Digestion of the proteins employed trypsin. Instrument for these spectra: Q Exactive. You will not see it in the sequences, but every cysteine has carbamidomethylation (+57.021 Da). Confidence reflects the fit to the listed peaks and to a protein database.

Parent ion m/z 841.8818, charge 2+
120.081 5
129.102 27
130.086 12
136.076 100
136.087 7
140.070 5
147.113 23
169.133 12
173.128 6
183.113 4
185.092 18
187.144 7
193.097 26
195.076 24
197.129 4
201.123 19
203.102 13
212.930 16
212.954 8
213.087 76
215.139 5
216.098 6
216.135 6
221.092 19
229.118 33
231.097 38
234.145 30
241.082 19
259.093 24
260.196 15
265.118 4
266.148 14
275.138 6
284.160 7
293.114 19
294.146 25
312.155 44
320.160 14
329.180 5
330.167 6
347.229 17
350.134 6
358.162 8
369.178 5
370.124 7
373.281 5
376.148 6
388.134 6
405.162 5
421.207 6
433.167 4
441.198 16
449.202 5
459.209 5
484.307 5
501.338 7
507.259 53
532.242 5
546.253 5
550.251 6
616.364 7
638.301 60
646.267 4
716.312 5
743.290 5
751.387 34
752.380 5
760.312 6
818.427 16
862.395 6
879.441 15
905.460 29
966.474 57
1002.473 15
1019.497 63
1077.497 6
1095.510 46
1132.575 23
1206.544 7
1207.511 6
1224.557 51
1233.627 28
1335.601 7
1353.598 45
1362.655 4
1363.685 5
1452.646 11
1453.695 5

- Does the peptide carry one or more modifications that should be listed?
  None.

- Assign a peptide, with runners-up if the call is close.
  ETVEEESQIMCLSK
Estimated probability: 0.99
Other contenders: none in contention

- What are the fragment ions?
    129.102 y1-18
  130.086 y1-17
  147.113 y1
  173.128 int. TV-28
  183.113 int. TV-18
  201.123 int. TV
  203.102 a2
  213.087 b2-18
  216.098 int. SQ
  216.135 y2-18
  229.118 int. VE
  231.097 b2
  234.145 y2
  241.082 int. EE-18
  259.093 int. EE
  312.155 b3-18
  329.180 int. SQI
  330.167 b3
  347.229 y3
  358.162 int. VEE
  370.124 int. EEE-18
  388.134 int. EEE
  405.162 int. IMC
  441.198 b4-18
  459.209 b4
  507.259 y4
  638.301 y5
  751.387 y6
  879.441 y7
  966.474 y8
  1077.497 y9-18
  1095.510 y9
  1206.544 y10-18
  1224.557 y10
  1335.601 y11-18
  1353.598 y11
Further peaks fit a co-eluting peptide: VGYETINSSDDQILK, 2+, precursor 841.42. Ions: y2 260.196, b3 320.160, y3 373.281, b4 449.202, y4 501.338, b5 550.251, y5 616.364, y7 818.427, y8 905.460, y9 1019.497, y11 1233.627